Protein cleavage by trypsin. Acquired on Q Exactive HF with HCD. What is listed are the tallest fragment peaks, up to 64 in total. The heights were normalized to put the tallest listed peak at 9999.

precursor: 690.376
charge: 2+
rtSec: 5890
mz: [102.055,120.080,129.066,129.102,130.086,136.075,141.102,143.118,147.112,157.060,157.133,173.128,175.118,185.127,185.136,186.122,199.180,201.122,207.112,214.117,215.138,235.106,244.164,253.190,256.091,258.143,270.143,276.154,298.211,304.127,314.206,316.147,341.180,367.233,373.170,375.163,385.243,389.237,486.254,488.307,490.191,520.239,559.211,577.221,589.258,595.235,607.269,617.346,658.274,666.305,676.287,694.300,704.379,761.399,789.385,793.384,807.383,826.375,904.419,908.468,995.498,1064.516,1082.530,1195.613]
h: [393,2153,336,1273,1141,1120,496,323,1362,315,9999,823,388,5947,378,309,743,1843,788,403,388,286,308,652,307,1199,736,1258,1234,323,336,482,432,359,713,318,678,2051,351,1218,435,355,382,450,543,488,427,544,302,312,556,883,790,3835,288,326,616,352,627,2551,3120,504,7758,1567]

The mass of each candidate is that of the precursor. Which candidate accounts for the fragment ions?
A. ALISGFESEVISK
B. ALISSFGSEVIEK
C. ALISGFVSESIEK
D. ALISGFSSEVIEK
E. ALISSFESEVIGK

Final answer: B, ALISSFGSEVIEK. How many b and y ions match? 7 for A, 14 for B, 9 for C, 12 for D and 9 for E.

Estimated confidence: 0.99
Labelled peaks: imm. E at 102.055, imm. F at 120.080, y1-H2O at 129.102, y1-NH3 at 130.086, y1 at 147.112, a2 at 157.133, int. IS-CO at 173.128, b2 at 185.127, int. IS at 201.122, int. SF-CO at 207.112, int. SF at 235.106, y2-H2O at 258.143, y2 at 276.154, b3 at 298.211, int. LIS at 314.206, int. SEV at 316.147, b4-H2O at 367.233, int. GSEV at 373.170, b4 at 385.243, y3 at 389.237, y4 at 488.307, y5 at 617.346, y6 at 704.379, y7 at 761.399, y8 at 908.468, y9 at 995.498, y10-H2O at 1064.516, y10 at 1082.530, y11 at 1195.613